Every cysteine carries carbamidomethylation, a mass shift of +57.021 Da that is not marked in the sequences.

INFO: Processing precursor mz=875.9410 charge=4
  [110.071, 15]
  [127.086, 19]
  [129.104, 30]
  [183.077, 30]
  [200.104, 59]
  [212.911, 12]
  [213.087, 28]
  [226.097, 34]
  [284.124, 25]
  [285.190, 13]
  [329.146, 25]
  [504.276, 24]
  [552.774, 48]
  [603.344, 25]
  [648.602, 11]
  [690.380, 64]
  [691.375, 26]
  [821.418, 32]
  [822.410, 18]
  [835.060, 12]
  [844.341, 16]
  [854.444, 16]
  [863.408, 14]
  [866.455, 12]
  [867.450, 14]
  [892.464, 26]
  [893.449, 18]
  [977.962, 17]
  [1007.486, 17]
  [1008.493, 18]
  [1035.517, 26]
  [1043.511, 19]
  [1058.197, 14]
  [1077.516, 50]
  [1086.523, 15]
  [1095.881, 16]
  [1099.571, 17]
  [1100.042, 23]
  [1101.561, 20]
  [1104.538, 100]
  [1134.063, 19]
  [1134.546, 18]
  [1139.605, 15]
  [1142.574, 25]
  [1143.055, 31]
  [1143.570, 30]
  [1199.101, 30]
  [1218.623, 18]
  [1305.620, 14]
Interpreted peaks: 504.276 -> y4, 603.344 -> y5, 690.380 -> y6, 821.418 -> y7, 892.464 -> y8, 1007.486 -> y9, 1104.538 -> y10, 552.774 -> y10²⁺, 1058.197 -> y27³⁺, 200.104 -> b2, 329.146 -> b3, 1142.574 -> b19²⁺, 1199.101 -> b20²⁺, 1086.523 -> y10-H2O, 183.077 -> b2-NH3, 1077.516 -> b18-NH3²⁺, 1134.063 -> b19-NH3²⁺, 213.087 -> int(PD), 284.124 -> int(PDA), 110.071 -> immonium H, 1008.493 -> y9 iso1
Ranked matches:
1. AQEVVTDTNYRQHLHNYTLLPDAMSVELSR: high
Modifications: none | Elemental formula: C151H238N44O50S | Calculated monoisotopic mass: 3499.7154 Da | Cleavages seen: 10 of 29 | From protein: Nebulin isoform X1 (NEB, A0ABM5F1Q5) | Species: Pogona vitticeps | Observed mass: 3499.735 Da | Order taken from the database: A1-Q2, V4-L19, E27-R30

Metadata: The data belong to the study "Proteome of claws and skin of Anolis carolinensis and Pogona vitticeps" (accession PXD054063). Species listed for the study: Anolis carolinensis and Pogona vitticeps. The sample: material: back skin. Enzymatic digestion was performed using trypsin. Run on Orbitrap Exploris 480, fragmented with HCD.